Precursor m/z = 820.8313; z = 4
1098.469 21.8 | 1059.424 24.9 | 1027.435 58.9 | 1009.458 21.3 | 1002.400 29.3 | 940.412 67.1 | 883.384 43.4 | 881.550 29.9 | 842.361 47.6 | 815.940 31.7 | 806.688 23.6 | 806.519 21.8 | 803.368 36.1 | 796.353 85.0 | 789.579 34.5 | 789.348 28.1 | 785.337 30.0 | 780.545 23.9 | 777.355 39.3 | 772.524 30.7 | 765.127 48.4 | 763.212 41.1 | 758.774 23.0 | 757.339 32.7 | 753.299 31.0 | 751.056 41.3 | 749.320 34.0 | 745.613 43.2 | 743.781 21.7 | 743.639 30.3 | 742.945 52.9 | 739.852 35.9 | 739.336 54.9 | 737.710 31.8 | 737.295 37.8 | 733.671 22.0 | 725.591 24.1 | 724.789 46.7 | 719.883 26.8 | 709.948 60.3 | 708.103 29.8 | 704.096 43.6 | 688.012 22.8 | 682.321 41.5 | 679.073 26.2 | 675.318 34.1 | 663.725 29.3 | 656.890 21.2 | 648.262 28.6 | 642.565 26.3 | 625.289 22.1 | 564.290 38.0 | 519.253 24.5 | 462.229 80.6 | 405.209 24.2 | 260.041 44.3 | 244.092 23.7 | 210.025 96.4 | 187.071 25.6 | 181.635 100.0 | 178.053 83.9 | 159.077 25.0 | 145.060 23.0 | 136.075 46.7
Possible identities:
1. GGSGGSHGGGSGFGGE[Carbamidomethyl]SGGSYGGGEEASGSGGGYGGGSGK - 10%
2. GGSGGSHGGGSGFGGESGGSYGGGE[Carbamidomethyl]EASGSGGGYGGGSGK - 10%
3. GGSGGSHGGGSGFGGESGGSYGGGEE[Carbamidomethyl]ASGSGGGYGGGSGK - 10%
Precursor neutral mass: 3279.296 Da
Peak annotations (first sequence): 796.35 y10+, 462.23 y6+, 940.41 y12+, 1027.44 y13+, 739.34 y9+, 136.08 imm. Y, 883.38 y11+, 682.32 y8+, 1002.40 b13+, 1059.42 b14+, 405.21 y5+, 244.09 int. GGE, 625.29 y7+, 1098.47 y14+

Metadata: Organism of origin: Mus musculus. The sample: material: keratinocytes; genotype: Cre-inducible TurboID-MAP3K1 transgenic. Digest: trypsin. Instrument: Orbitrap Eclipse; fragmentation: HCD.